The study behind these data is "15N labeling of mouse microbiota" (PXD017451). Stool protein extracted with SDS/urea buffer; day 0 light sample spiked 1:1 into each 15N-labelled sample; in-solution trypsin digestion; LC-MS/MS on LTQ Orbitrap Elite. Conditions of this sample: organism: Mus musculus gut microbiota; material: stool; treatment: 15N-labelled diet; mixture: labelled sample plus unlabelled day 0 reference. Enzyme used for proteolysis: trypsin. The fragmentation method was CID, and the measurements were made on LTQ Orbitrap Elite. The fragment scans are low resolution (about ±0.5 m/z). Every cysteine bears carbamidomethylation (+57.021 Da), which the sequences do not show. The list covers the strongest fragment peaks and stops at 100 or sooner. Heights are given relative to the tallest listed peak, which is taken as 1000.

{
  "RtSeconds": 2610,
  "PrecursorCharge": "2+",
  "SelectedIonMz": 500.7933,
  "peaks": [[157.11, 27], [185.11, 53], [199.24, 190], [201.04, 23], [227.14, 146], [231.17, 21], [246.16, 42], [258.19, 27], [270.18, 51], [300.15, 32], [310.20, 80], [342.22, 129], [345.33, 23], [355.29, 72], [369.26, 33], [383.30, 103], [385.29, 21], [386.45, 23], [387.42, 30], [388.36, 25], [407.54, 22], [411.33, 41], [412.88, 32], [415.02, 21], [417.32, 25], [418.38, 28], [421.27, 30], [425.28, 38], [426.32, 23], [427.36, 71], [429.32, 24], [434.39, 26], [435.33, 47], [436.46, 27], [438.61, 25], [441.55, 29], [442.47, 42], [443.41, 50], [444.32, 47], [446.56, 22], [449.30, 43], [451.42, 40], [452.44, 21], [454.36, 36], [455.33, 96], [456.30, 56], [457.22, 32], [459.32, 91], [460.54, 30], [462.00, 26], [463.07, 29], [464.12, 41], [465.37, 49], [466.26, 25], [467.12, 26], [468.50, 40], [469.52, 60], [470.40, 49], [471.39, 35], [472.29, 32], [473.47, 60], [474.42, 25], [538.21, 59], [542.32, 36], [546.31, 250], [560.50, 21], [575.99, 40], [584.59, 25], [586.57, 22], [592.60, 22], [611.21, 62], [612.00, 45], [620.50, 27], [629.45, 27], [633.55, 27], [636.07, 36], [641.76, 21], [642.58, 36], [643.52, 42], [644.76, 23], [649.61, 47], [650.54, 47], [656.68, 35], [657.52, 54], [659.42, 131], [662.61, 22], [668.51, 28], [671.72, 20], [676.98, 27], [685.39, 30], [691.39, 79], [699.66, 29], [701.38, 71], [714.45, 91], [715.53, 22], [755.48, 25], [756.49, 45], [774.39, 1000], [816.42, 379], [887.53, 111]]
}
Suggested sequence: IIDLSNVAR
Match confidence: secure
Modified residues: none
Chemical formula: C43H77N13O14
Precursor mass error: +0.8 ppm
Residues whose order the peaks leave open: A8-R9
Explained peaks: 246.16 y2 | 345.33 y3 | 459.32 y4 | 546.31 y5 | 659.42 y6 | 774.39 y7 | 887.53 y8 | 227.14 b2 | 342.22 b3 | 455.33 b4 | 542.32 b5 | 755.48 b7 | 157.11 y1-18 | 199.24 a2